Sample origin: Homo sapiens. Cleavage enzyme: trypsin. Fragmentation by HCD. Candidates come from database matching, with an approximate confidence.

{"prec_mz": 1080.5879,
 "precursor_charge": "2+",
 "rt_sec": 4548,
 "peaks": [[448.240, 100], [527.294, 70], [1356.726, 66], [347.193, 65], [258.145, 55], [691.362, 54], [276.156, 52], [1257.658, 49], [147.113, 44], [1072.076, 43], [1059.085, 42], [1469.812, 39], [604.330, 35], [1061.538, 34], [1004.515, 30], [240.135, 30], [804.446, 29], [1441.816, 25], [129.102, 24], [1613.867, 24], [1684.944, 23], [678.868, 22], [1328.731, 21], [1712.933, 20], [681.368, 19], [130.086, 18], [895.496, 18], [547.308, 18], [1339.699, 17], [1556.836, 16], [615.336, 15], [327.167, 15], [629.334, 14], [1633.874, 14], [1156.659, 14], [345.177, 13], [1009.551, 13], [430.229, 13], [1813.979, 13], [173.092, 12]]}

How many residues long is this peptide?
Peptide length = 21 residues.

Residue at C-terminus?
That is lysine (K).

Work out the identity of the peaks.
mz,ion
129.102,y1-H2O
130.086,y1-NH3
147.113,y1
173.092,int(TA)
258.145,y2-H2O
276.156,y2
345.177,int(SGVT)
347.193,y3
430.229,y4-H2O
448.240,y4
527.294,b4
547.308,y5
604.330,y6
629.334,b12^2+
678.868,b13^2+
681.368,b6
691.362,y7
804.446,y8
895.496,y18^2+
1004.515,b9
1009.551,y20^2+
1061.538,b10
1072.076,precursor-NH3^2+
1156.659,y12
1257.658,b12
1328.731,a13
1339.699,b13-NH3
1356.726,b13
1441.816,a14
1469.812,b14
1556.836,b15
1613.867,b16
1633.874,y17
1684.944,a17
1712.933,b17
1813.979,b18

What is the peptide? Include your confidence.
{"[+43.0058]-VLDRPGPPEGPVVISGVTAEK": "99%"}

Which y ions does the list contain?
y1, y2, y3, y4, y5, y6, y7, y8, y12, y17, y18 and y20.